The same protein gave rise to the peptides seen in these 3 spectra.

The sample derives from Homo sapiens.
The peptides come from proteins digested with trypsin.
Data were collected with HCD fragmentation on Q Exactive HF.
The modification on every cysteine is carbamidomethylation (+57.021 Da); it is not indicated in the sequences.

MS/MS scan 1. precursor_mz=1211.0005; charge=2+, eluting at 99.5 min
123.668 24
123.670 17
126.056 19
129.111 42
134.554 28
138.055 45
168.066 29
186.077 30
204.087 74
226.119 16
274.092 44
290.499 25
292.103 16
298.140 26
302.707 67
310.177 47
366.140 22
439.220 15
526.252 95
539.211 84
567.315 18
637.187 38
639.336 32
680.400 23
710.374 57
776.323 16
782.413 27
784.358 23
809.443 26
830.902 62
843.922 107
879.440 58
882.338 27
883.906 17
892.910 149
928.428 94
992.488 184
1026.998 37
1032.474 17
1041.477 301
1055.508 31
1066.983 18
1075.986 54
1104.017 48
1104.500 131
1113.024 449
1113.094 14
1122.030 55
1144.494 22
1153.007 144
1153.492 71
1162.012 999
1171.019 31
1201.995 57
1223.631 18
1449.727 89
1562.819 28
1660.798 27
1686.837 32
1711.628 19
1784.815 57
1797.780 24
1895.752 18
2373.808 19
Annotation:
mz,ion
310.18,y2 +YK
439.22,y3 +E
526.25,y4 +S
639.34,y5 +L
710.37,y6 +A
809.44,y7 +V
1223.63,y10 +REE
1449.73,y12 +PE
1784.82,y15 +PAS(+79.97)
892.91,y15^2
928.43,y16^2 +A
1041.48,y18^2 +PE
1153.49,y20^2 +GS(+79.97)
637.19,b6
1711.63,b15
1895.75,b17 +AL
1686.84,y15-H3PO4
843.92,y15-H3PO4^2
883.91,y15-H2O^2
879.44,y16-H3PO4^2
992.49,y18-H3PO4^2
1032.47,y18-H2O^2
1075.99,y19-H3PO4^2
1104.50,y20-H3PO4^2
539.21,b6-H3PO4
1797.78,b17-H3PO4
1162.01,precursor-H3PO4^2
1202.00,precursor-H2O^2
298.14,int. PEA
Candidate: DGS(+79.97)PEAPAS(+79.97)PEREEVALSEYK
ID confidence: very high

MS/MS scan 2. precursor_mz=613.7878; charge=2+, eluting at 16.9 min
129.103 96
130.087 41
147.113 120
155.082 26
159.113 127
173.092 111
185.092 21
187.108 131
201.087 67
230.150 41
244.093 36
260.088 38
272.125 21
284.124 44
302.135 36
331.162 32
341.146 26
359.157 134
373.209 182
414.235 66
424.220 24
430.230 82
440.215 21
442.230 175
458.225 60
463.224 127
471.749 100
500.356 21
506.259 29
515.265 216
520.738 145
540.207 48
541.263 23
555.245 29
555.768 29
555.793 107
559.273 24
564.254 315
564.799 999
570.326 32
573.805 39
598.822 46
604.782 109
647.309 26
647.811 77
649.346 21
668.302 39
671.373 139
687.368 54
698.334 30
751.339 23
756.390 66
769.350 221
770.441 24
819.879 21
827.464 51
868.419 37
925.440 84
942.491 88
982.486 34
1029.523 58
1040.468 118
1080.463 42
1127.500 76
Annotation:
mz,ion
147.11,y1 +K
373.21,y3 +PE
540.21,y4 +S(+79.97)
668.30,y5 +K
769.35,y6 +T
868.42,y7 +V
925.44,y8 +G
463.22,y8^2
1040.47,y9 +D
520.74,y9^2
1127.50,y10 +S
564.25,y10^2
187.11,b2 +VS
302.14,b3 +D
359.16,b4 +G
458.23,b5 +V
559.27,b6 +T
687.37,b7 +K
1080.46,b10 +S(+79.97)PE
129.10,y1-H2O
130.09,y1-NH3
442.23,y4-H3PO4
570.33,y5-H3PO4
671.37,y6-H3PO4
751.34,y6-H2O
770.44,y7-H3PO4
827.46,y8-H3PO4
414.24,y8-H3PO4^2
942.49,y9-H3PO4
471.75,y9-H3PO4^2
1029.52,y10-H3PO4
515.27,y10-H3PO4^2
555.25,y10-H2O^2
284.12,b3-H2O
341.15,b4-H2O
440.22,b5-H2O
541.26,b6-H2O
756.39,b8-H3PO4
982.49,b10-H3PO4
159.11,a2
331.16,a4
430.23,a5
564.80,precursor-H3PO4^2
604.78,precursor-H2O^2
230.15,int. TK
260.09,int. SDG
272.13,int. DGV
Candidate: VSDGVTKS(+79.97)PEK
ID confidence: very high

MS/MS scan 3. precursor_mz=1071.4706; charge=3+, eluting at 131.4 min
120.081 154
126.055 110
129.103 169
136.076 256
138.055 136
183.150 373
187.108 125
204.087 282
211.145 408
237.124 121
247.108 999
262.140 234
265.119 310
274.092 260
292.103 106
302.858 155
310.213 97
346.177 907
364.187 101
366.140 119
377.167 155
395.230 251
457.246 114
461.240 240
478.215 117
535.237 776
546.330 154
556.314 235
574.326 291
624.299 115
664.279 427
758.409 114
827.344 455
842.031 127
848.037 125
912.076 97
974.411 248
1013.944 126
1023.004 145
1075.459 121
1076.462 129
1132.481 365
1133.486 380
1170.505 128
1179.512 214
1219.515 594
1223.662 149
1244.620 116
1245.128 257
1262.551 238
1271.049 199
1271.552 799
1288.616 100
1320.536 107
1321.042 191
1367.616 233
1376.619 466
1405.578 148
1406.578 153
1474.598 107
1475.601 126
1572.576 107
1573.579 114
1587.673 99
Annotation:
mz,ion
262.14,y2 +DK
377.17,y3 +D
478.22,y4 +T
535.24,y5 +G
664.28,y6 +E
827.34,y7 +Y
974.41,y8 +F
1075.46,y9 +T
1132.48,y10 +G
1219.52,y11 +S
1405.58,y13 +GE
1572.58,y14 +S(+79.97)
265.12,b2 +YT
364.19,b3 +V
461.24,b4 +P
574.33,b5 +L
758.41,b7 +PS
129.10,y1-H2O
1474.60,y14-H3PO4
1587.67,y15-H3PO4
1271.05,y24-H3PO4^2
247.11,b2-H2O
346.18,b3-H2O
556.31,b5-H2O
237.12,a2
546.33,a5
183.15,int. PL-CO
211.15,int. PL
310.21,int. VPL
395.23,int. PLPS
624.30,int. PSPVQD
120.08,Imm-F
136.08,Imm-Y
1076.46,y9 isotope
1133.49,y10 isotope
1406.58,y13 isotope
1475.60,y14-H3PO4 isotope
1573.58,y14 isotope
Candidate: YTVPLPSPVQDSENLS(+79.97)GESGTFYEGTDDK
ID confidence: high

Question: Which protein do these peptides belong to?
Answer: Microtubule-associated protein 2 (MAP2, P11137).